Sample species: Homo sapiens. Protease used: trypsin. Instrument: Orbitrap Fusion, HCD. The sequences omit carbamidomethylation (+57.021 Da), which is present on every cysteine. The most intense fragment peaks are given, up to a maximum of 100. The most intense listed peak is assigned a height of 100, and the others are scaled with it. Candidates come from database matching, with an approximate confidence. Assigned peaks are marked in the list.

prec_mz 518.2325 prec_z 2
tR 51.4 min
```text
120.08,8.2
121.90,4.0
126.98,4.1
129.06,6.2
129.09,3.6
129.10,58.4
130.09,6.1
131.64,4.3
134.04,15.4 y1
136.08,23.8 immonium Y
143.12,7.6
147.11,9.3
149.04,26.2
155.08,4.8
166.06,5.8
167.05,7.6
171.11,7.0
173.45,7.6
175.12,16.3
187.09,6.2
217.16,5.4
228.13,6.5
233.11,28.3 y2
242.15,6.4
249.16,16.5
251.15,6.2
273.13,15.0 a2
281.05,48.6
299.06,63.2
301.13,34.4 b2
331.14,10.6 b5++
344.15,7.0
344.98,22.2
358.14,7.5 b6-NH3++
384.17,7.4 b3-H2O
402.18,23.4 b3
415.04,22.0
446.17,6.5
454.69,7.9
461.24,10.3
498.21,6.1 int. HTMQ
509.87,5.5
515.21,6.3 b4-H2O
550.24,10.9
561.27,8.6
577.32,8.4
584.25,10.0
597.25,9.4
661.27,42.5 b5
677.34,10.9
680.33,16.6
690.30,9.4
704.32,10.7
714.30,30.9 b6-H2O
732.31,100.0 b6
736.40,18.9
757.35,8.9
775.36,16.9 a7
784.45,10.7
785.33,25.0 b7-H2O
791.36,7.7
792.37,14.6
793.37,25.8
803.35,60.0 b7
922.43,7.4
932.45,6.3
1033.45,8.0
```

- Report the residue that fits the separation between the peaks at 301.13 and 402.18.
  A gap of 101.05 fits threonine (T), residue mass 101.05.

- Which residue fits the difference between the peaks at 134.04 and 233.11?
  It works out to 99.07, which fits valine (V) (residue mass 99.07).

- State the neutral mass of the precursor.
  Result 1034.450 Da; calc: (m/z − 1.00728) × 2.

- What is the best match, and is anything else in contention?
  YHTMQAAVD
Confidence: 0.99

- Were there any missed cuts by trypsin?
  The peptide contains none.

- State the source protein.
  Nucleolar complex protein 4 homolog (NOC4L, Q9BVI4), residues 182 to 190.